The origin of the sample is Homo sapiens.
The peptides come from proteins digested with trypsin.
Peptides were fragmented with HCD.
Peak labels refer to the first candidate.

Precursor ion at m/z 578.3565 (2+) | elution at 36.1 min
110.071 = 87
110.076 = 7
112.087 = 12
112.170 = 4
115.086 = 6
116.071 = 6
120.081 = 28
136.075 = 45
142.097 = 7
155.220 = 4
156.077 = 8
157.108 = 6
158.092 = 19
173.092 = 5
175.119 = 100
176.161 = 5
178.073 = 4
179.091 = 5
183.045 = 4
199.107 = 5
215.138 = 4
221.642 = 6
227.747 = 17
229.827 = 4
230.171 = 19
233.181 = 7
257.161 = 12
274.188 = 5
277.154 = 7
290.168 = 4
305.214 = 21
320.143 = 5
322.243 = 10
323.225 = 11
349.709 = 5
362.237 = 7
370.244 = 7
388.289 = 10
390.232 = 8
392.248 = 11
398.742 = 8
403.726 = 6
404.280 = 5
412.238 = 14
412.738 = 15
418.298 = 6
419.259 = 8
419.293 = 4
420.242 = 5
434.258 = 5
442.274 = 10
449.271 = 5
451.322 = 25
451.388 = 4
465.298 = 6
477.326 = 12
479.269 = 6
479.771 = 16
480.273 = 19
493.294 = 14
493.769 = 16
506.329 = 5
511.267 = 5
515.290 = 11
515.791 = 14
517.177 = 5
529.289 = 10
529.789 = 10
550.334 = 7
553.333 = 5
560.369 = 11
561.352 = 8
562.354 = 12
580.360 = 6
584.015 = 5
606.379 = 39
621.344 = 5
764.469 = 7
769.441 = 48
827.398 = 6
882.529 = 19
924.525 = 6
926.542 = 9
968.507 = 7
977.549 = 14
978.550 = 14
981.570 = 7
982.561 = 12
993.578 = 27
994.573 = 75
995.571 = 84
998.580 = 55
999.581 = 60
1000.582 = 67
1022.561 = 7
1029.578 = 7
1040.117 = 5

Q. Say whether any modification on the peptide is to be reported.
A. Yes. Modification list: a TMTpro tag on the N-terminus.

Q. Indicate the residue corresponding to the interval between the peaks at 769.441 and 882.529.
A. With a residue mass of 113.084, leucine or isoleucine (L/I) matches the gap of 113.088.

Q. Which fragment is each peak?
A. 175.12 -> y1 +R, 274.19 -> y2 +V, 550.33 -> y4 +YL, 764.47 -> y6 +TI, 392.25 -> b1 +(tmtpro)-S, 493.29 -> b2 +T, 606.38 -> b3 +I, 769.44 -> b4 +Y, 882.53 -> b5 +L, 157.11 -> y1-H2O, 158.09 -> y1-NH3, 257.16 -> y2-NH3, 370.24 -> y3-NH3, 465.30 -> a2, 112.09 -> imm R-NH3, 136.08 -> imm Y, 305.21 -> intact tag

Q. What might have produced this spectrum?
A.
1. (tmtpro)-STIYLVR - 95%

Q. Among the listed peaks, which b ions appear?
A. b1, b2, b3, b4 and b5.